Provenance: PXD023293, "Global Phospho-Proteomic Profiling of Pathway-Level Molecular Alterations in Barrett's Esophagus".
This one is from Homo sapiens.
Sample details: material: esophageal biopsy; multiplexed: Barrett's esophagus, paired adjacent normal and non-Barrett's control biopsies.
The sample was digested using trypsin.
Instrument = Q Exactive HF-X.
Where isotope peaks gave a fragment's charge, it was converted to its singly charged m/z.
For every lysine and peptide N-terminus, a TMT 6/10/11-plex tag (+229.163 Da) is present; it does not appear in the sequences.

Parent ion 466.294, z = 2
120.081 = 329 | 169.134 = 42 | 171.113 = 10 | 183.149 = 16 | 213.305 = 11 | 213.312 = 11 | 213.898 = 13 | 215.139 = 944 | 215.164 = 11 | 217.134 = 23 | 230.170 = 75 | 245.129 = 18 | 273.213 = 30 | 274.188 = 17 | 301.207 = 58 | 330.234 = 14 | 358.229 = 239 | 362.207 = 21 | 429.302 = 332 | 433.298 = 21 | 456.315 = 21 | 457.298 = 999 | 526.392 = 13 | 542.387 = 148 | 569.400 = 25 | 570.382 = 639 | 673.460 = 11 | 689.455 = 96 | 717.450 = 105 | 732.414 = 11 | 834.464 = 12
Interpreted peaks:
457.298  b3
215.139  y2
570.382  b4
429.302  a3
120.081  imm. F
358.229  b2
542.387  a4
717.450  b5
689.455  a5
230.170  whole tag
301.207  b1
273.213  a1
217.134  internal-FP-CO
362.207  y3
245.129  internal-FP
330.234  a2
Assignment: AGVIFPV
Match confidence: very likely
Molecular formula: C43[13C]4H75N8[15N]O10
Share of listed intensity explained: 94%
Bond coverage: 5 of 6
Peptide ends: one end was not made by the enzyme
Order not shown by the fragments: P6-V7